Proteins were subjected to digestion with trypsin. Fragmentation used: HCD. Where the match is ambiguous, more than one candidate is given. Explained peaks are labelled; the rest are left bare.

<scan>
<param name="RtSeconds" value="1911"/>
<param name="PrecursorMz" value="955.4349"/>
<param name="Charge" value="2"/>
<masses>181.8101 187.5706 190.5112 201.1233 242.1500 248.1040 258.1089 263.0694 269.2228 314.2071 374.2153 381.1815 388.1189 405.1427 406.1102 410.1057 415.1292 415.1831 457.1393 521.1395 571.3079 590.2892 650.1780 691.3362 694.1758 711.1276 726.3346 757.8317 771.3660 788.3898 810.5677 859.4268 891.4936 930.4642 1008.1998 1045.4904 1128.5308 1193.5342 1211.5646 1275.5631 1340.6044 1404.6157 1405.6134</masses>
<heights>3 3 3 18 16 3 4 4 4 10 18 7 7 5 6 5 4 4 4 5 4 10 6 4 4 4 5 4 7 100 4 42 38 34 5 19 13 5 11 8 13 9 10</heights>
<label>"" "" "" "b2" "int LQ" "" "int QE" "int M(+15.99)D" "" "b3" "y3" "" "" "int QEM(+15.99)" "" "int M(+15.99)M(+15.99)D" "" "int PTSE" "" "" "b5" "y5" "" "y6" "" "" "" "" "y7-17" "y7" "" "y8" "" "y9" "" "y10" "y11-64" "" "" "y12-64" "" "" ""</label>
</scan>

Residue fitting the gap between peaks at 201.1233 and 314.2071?
The step is 113.0838; leucine or isoleucine (L/I) has residue mass 113.0841 and matches it.

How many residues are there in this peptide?
17 residues.

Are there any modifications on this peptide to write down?
Yes, the peptide is modified: oxidation on M6 and oxidation on M7.

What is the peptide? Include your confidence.
SILQEM(+15.99)M(+15.99)DAAPTSEAQR - 0.99

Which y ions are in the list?
y3, y5, y6, y7, y8, y9 and y10.

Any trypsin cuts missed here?
Count: 0.